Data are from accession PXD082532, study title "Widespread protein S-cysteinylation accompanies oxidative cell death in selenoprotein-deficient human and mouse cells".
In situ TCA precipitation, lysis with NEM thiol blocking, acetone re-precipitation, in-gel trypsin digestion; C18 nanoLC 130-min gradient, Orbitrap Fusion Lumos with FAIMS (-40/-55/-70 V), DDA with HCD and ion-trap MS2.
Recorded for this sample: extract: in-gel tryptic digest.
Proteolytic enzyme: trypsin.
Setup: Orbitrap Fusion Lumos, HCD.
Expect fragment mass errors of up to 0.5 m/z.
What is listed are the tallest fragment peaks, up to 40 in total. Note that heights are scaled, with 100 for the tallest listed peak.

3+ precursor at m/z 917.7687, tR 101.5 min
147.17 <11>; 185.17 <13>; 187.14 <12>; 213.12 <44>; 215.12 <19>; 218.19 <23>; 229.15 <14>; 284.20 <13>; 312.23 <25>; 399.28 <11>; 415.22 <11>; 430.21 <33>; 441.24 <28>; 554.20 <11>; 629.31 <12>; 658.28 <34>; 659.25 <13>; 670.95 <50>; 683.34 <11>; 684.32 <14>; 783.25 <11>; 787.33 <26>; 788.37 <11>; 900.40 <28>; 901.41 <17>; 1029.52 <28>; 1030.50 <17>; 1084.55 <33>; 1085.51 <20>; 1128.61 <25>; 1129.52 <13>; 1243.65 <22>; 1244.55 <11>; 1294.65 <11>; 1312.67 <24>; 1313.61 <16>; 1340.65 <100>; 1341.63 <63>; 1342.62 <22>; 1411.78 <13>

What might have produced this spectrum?
1. LEGDLTGPSVDVEVPDVELEC[Nethylmaleimide]PDAK (confidence 99%)

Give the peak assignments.
- y1, 147.17
- a2, 215.12
- y2, 218.19
- b4, 415.22
- y4, 430.21
- b6, 629.31
- y5, 658.28
- y5 isotope, 659.25
- y11²⁺, 670.95
- y6, 787.33
- y6 isotope, 788.37
- y7, 900.40
- y7 isotope, 901.41
- y8, 1029.52
- y8 isotope, 1030.50
- b11, 1084.55
- b11 isotope, 1085.51
- y9, 1128.61
- y9 isotope, 1129.52
- y10, 1243.65
- y10 isotope, 1244.55
- b13, 1312.67
- b13 isotope, 1313.61
- y11, 1340.65
- y11 isotope, 1341.63
- b14, 1411.78

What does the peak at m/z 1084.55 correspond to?
m/z 1084.55, ion b11, the first 11 residues (LEGDLTGPSVD), charge 1+.

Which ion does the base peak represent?
mz=1340.65; ion=y11; description=the last 11 residues (PDVELECPDAK), charge 1+

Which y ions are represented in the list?
y1, y2, y4, y5, y6, y7, y8, y9, y10 and y11.